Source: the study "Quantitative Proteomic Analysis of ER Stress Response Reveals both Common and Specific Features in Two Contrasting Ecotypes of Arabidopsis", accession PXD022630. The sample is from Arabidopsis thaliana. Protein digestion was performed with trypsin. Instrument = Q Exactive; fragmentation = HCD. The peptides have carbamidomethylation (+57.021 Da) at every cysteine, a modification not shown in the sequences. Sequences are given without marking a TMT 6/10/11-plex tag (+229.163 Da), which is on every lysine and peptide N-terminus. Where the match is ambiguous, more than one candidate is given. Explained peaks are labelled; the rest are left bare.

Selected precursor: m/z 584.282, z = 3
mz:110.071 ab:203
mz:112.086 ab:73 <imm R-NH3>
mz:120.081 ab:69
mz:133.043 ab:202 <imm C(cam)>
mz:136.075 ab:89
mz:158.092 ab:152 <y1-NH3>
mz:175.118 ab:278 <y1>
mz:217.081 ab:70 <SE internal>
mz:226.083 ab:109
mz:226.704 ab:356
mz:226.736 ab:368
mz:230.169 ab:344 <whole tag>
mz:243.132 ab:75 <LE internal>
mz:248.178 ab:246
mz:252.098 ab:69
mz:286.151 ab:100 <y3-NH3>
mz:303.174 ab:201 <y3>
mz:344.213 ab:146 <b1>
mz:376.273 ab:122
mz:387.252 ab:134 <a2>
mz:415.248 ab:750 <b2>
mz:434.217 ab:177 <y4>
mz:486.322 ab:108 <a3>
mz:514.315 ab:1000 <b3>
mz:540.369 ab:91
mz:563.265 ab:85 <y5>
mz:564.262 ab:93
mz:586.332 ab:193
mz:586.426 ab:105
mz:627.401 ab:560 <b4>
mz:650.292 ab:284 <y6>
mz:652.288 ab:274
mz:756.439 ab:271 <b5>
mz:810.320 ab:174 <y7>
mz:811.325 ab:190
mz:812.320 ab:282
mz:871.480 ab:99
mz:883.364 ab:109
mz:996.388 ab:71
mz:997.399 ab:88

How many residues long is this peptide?
14 amino acid residues.

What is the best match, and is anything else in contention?
- NAVLENACSEMGAR (confidence 99%)

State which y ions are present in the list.
y1, y3, y4, y5, y6 and y7.

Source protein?
ATP synthase subunit gamma, mitochondrial (ATPC, Q96250), residues 264 to 277; number of other genes with the same peptide: 2.